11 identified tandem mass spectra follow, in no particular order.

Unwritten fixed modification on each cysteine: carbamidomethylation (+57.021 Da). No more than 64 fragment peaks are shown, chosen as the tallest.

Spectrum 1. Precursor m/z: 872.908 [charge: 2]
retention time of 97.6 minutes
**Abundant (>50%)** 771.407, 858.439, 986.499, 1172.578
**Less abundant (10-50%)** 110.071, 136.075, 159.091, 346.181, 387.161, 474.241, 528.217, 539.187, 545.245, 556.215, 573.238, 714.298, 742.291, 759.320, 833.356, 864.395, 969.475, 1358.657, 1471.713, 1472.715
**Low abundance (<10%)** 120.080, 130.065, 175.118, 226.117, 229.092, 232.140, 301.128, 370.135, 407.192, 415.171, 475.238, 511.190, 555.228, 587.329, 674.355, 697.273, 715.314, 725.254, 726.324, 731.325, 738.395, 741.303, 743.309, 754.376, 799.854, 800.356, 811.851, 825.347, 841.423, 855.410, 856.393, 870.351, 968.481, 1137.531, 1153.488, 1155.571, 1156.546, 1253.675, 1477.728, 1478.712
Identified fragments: [(175.118, "y1 +R"), (232.140, "y2 +G"), (346.181, "y3 +N"), (474.241, "y4 +Q"), (587.329, "y5 +I"), (674.355, "y6 +S"), (771.407, "y7 +P"), (858.439, "y8 +S"), (986.499, "y9 +Q"), (1172.578, "y10 +W"), (1358.657, "y11 +W"), (387.161, "b4"), (573.238, "b5 +W"), (759.320, "b6 +W"), (754.376, "y7-NH3"), (841.423, "y8-NH3"), (968.481, "y9-H2O"), (969.475, "y9-NH3"), (370.135, "b4-NH3"), (555.228, "b5-H2O"), (556.215, "b5-NH3"), (741.303, "b6-H2O"), (742.291, "b6-NH3"), (870.351, "b7-NH3"), (545.245, "a5"), (731.325, "a6"), (864.395, "precursor-NH3++"), (229.092, "int NN"), (301.128, "int NW"), (415.171, "int NNW"), (159.091, "immonium W")]
First choice: GTNNWWQSPSIQNGR - secure, 99%
PTMs: none
Observed mass: 1743.801 Da

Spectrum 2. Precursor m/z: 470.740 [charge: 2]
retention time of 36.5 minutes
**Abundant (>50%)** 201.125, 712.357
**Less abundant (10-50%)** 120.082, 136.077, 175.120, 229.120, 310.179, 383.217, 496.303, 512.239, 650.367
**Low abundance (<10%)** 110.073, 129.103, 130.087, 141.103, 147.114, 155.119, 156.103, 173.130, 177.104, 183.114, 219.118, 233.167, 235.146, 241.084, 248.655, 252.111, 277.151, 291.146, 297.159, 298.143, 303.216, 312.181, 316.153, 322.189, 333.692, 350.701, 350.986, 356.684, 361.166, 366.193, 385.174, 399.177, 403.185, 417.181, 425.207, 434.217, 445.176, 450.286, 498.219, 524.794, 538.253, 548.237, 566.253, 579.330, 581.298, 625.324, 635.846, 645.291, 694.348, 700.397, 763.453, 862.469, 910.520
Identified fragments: [(175.120, "y1 +R"), (312.181, "y2 +H"), (383.217, "y3 +A"), (496.303, "y4 +L"), (248.655, "y4++"), (445.176, "b3 +[Acetyl]-WSE"), (366.193, "y3-NH3"), (417.181, "a3"), (110.073, "immonium H")]
First choice: [Acetyl]-WSELAHR - probable, 90%
PTMs: acetylation on the N-terminus
Observed mass: 939.465 Da

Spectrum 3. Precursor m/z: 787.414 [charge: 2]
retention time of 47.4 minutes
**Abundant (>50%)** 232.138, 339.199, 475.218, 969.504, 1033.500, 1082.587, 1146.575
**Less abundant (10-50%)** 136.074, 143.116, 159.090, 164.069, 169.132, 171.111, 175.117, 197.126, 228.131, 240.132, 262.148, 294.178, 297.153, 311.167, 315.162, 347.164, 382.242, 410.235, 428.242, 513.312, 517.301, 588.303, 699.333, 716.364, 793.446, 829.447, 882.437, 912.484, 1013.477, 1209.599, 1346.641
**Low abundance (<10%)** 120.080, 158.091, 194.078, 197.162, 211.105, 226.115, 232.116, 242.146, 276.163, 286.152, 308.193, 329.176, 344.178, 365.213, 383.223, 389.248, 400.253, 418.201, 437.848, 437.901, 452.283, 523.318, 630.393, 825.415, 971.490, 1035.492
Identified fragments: [(175.117, "y1 +R"), (232.138, "y2 +G"), (347.164, "y3 +D"), (418.201, "y4 +A"), (475.218, "y5 +G"), (588.303, "y6 +L"), (716.364, "y7 +Q"), (829.447, "y8 +L"), (1033.500, "y10 +GM[Oxidation]"), (1146.575, "y11 +L"), (171.111, "b2 +GI"), (242.146, "b3 +A"), (329.176, "b4 +S"), (428.242, "b5 +V"), (158.091, "y1-NH3"), (699.333, "y7-NH3"), (912.484, "y9-CH4SO"), (311.167, "b4-H2O"), (410.235, "b5-H2O"), (523.318, "b6-H2O"), (969.504, "b10-NH3"), (1082.587, "b11-NH3"), (143.116, "a2"), (400.253, "a5")]
First choice: GIASVLGM[Oxidation]LQLGADGR - secure, 99%
PTMs: oxidation on M8
Observed mass: 1572.813 Da

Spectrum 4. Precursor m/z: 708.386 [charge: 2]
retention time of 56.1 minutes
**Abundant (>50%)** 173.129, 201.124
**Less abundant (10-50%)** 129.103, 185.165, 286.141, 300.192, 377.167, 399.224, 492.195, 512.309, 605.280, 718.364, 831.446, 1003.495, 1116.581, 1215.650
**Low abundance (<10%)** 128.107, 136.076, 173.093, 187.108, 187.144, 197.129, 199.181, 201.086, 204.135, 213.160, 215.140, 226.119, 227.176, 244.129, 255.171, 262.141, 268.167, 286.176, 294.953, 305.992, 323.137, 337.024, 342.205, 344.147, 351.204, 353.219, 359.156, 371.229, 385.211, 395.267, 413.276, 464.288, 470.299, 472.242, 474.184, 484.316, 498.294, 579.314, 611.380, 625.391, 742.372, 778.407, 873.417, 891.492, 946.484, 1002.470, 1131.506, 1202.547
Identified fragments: [(262.141, "y2 +KD"), (377.167, "y3 +D"), (492.195, "y4 +D"), (605.280, "y5 +I"), (718.364, "y6 +L"), (831.446, "y7 +L"), (1003.495, "y9 +GD"), (1116.581, "y10 +L"), (1215.650, "y11 +V"), (201.124, "b2 +TV"), (300.192, "b3 +V"), (413.276, "b4 +L"), (470.299, "b5 +G"), (244.129, "y2-H2O"), (359.156, "y3-H2O"), (474.184, "y4-H2O"), (395.267, "b4-H2O"), (173.129, "a2"), (185.165, "int VL-CO"), (199.181, "int LL-CO"), (213.160, "int VL"), (227.176, "int LL"), (286.141, "int LGD"), (342.205, "int DLL"), (344.147, "int IDD"), (385.211, "int VLGD"), (399.224, "int LGDL"), (472.242, "int IDDK")]
First choice: TVVLGDLLIDDKD - secure, 99%
PTMs: none
Observed mass: 1414.757 Da

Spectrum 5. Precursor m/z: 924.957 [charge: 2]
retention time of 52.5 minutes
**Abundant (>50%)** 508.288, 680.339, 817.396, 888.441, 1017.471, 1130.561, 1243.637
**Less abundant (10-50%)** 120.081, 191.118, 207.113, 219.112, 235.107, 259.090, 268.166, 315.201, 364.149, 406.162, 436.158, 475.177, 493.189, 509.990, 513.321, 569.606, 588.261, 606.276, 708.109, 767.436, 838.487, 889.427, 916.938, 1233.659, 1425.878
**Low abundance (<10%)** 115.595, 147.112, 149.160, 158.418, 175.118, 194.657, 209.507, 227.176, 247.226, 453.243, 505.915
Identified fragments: [(175.118, "y1 +R"), (508.288, "y4 +YGL"), (680.339, "y6 +GD"), (817.396, "y7 +H"), (888.441, "y8 +A"), (1017.471, "y9 +E"), (1130.561, "y10 +L"), (1243.637, "y11 +L"), (235.107, "b2 +SF"), (364.149, "b3 +E"), (493.189, "b4 +E"), (606.276, "b5 +L"), (475.177, "b4-H2O"), (588.261, "b5-H2O"), (207.113, "a2"), (227.176, "int LL"), (259.090, "int EE"), (406.162, "int FEE"), (120.081, "immonium F")]
First choice: SFEELLLEAHGDYGLR - probable, 90%
PTMs: none
Observed mass: 1847.899 Da

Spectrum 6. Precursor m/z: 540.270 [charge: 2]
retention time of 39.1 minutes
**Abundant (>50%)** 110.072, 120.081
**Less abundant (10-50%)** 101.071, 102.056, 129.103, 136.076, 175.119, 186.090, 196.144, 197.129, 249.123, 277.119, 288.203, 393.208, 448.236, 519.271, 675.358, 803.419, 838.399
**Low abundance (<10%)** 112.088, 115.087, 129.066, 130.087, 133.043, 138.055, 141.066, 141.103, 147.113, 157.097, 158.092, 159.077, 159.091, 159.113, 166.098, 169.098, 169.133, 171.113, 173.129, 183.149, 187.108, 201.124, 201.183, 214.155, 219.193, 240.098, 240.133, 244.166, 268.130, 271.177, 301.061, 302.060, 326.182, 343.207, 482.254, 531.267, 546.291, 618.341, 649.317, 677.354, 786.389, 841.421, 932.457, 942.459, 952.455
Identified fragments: [(175.119, "y1 +R"), (288.203, "y2 +L"), (448.236, "y3 +C"), (519.271, "y4 +A"), (618.341, "y5 +V"), (675.358, "y6 +G"), (803.419, "y7 +Q"), (932.457, "y8 +E"), (277.119, "b2 +FE"), (158.092, "y1-NH3"), (271.177, "y2-NH3"), (786.389, "y7-NH3"), (249.123, "a2"), (531.267, "precursor-H2O++"), (129.103, "int GV-CO"), (157.097, "int GV"), (171.113, "int VA"), (101.071, "immonium Q"), (102.056, "immonium E"), (112.088, "immonium R-NH3"), (120.081, "immonium F"), (133.043, "immonium C(cam)")]
First choice: FEQGVACLR - secure, 99%
PTMs: only the fixed ones
Observed mass: 1078.525 Da

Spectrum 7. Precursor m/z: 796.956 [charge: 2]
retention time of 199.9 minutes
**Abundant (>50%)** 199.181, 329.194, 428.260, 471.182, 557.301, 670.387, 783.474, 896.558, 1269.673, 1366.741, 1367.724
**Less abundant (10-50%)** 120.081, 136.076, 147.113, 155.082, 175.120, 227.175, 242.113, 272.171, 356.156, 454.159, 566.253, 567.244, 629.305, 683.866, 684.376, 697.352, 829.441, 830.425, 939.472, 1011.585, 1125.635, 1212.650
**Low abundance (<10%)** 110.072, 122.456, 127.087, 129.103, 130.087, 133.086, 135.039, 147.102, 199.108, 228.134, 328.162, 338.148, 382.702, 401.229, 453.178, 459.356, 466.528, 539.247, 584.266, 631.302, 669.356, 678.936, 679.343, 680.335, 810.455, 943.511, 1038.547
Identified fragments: [(175.120, "y1 +R"), (272.171, "y2 +P"), (329.194, "y3 +G"), (428.260, "y4 +V"), (557.301, "y5 +E"), (670.387, "y6 +L"), (783.474, "y7 +L"), (896.558, "y8 +L"), (1011.585, "y9 +D"), (1125.635, "y10 +N"), (1212.650, "y11 +S"), (1269.673, "y12 +G"), (1366.741, "y13 +P"), (683.866, "y13++"), (227.175, "b2 +LL"), (697.352, "b7"), (679.343, "b7-H2O"), (680.335, "b7-NH3"), (199.181, "a2"), (669.356, "a7"), (127.087, "int PG-CO"), (155.082, "int PG"), (242.113, "int PGS"), (356.156, "int PGSN"), (471.182, "int PGSND"), (584.266, "int PGSNDL")]
First choice: LLPGSNDLLLEVGPR - secure, 99%
PTMs: none
Observed mass: 1591.897 Da

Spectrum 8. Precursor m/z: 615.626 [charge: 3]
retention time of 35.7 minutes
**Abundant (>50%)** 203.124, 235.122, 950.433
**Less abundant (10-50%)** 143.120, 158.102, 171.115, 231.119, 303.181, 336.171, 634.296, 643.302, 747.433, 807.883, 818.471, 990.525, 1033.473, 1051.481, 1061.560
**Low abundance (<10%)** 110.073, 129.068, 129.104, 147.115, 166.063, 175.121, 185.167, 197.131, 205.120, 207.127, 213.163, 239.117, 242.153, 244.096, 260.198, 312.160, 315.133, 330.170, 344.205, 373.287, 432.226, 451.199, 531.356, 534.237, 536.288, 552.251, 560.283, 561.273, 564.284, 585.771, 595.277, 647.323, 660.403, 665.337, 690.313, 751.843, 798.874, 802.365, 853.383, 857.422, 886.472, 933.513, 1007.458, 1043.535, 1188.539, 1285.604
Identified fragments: [(175.121, "y1 +R"), (303.181, "y2 +Q"), (432.226, "y3 +E"), (561.273, "y4 +E"), (690.313, "y5 +E"), (853.383, "y6 +Y"), (950.433, "y7 +P"), (1051.481, "y8 +T"), (1188.539, "y9 +H"), (1285.604, "y10 +P"), (643.302, "y10++"), (807.883, "y13++ +LTD"), (857.422, "y14++ +V"), (231.119, "b2 +MV"), (344.205, "b3 +L"), (560.283, "b5 +TD"), (1033.473, "y8-H2O"), (585.771, "y9-H2O++"), (634.296, "y10-H2O++"), (798.874, "y13-H2O++"), (203.124, "a2"), (185.167, "int VL-CO"), (207.127, "int PH-CO"), (213.163, "int VL"), (235.122, "int PH"), (239.117, "int HT"), (312.160, "int LTD-H2O"), (330.170, "int LTD"), (336.171, "int PHT"), (451.199, "int TDPH"), (110.073, "immonium H")]
First choice: MVLTDPHTPYEEEQR - secure, 99%
PTMs: none
Observed mass: 1843.856 Da

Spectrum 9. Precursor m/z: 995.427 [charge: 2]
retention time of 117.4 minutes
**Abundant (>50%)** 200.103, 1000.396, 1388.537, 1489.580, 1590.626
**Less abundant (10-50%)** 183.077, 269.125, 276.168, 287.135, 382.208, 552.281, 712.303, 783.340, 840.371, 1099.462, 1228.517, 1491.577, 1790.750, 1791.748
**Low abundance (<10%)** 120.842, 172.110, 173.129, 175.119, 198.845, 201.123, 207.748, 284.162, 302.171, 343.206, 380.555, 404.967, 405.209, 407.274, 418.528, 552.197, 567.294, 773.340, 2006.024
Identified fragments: [(175.119, "y1 +R"), (276.168, "y2 +T"), (405.209, "y3 +E"), (552.281, "y4 +F"), (712.303, "y5 +C"), (783.340, "y6 +A"), (840.371, "y7 +G"), (1000.396, "y8 +C"), (1099.462, "y9 +V"), (1228.517, "y10 +E"), (1388.537, "y11 +C"), (1489.580, "y12 +T"), (1590.626, "y13 +T"), (1790.750, "y15 +SL"), (200.103, "b2 +AQ"), (287.135, "b3 +S"), (183.077, "b2-NH3"), (269.125, "b3-H2O"), (382.208, "b4-H2O"), (172.110, "a2"), (173.129, "int SL-CO"), (201.123, "int SL"), (284.162, "int SLT-H2O"), (302.171, "int SLT"), (1791.748, "y15 M+1")]
First choice: AQSLTTCEVCGACFETR - secure, 99%
PTMs: only the fixed ones
Observed mass: 1988.839 Da

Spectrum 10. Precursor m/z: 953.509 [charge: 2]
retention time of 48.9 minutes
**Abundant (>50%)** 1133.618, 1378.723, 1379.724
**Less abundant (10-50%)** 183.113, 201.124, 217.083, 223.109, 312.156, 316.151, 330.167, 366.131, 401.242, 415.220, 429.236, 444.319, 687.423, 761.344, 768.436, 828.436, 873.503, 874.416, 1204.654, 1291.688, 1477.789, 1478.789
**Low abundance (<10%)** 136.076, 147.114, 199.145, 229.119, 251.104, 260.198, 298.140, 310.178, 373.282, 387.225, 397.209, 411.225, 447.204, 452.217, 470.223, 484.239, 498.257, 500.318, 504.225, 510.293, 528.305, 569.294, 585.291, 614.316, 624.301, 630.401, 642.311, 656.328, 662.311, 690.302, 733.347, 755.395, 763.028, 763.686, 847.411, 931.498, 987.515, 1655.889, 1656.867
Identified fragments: [(147.114, "y1 +K"), (260.198, "y2 +I"), (373.282, "y3 +I"), (444.319, "y4 +A"), (630.401, "y5 +W"), (687.423, "y6 +G"), (873.503, "y7 +W"), (1133.618, "y9 +PY"), (1204.654, "y10 +A"), (1291.688, "y11 +S"), (1378.723, "y12 +S"), (1477.789, "y13 +V"), (201.124, "b2 +IS"), (330.167, "b3 +E"), (429.236, "b4 +V"), (528.305, "b5 +V"), (183.113, "b2-H2O"), (312.156, "b3-H2O"), (411.225, "b4-H2O"), (510.293, "b5-H2O"), (755.395, "b8-H2O"), (401.242, "a4"), (199.145, "int VV"), (217.083, "int SE"), (229.119, "int EV"), (298.140, "int SEV-H2O"), (316.151, "int SEV"), (415.220, "int SEVV"), (447.204, "int PYW"), (504.225, "int PYWG"), (690.302, "int PYWGW"), (761.344, "int PYWGWA"), (136.076, "immonium Y"), (1379.724, "y12 M+1"), (1478.789, "y13 M+1")]
First choice: ISEVVSSAPYWGWAIIK - secure, 99%
PTMs: none
Observed mass: 1905.003 Da

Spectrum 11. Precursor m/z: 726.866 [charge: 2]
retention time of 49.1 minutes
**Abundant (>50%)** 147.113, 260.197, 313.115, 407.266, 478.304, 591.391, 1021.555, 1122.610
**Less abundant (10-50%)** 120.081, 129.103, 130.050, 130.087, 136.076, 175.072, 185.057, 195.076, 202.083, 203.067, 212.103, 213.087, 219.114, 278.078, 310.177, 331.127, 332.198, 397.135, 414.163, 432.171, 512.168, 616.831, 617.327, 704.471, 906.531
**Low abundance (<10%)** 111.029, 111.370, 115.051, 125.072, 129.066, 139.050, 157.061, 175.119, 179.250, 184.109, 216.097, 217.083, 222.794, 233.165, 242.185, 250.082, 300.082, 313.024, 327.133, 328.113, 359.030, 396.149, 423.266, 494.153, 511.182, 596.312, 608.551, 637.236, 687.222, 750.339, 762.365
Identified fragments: [(147.113, "y1 +K"), (260.197, "y2 +I"), (407.266, "y3 +F"), (478.304, "y4 +A"), (591.391, "y5 +I"), (704.471, "y6 +I"), (906.531, "y8 +SD"), (1021.555, "y9 +D"), (1122.610, "y10 +T"), (203.067, "b2 +DS"), (331.127, "b3 +Q"), (432.171, "b4 +T"), (129.103, "y1-H2O"), (130.087, "y1-NH3"), (242.185, "y2-H2O"), (616.831, "y11-H2O++"), (617.327, "y11-NH3++"), (185.057, "b2-H2O"), (313.115, "b3-H2O"), (414.163, "b4-H2O"), (175.072, "a2"), (216.097, "int SQ"), (217.083, "int TD"), (219.114, "int AF"), (332.198, "int IAF"), (120.081, "immonium F")]
First choice: DSQTDSDIIAFIK - secure, 99%
PTMs: none
Observed mass: 1451.717 Da

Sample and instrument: Organism(s): Homo sapiens. Fragmentation mode: HCD.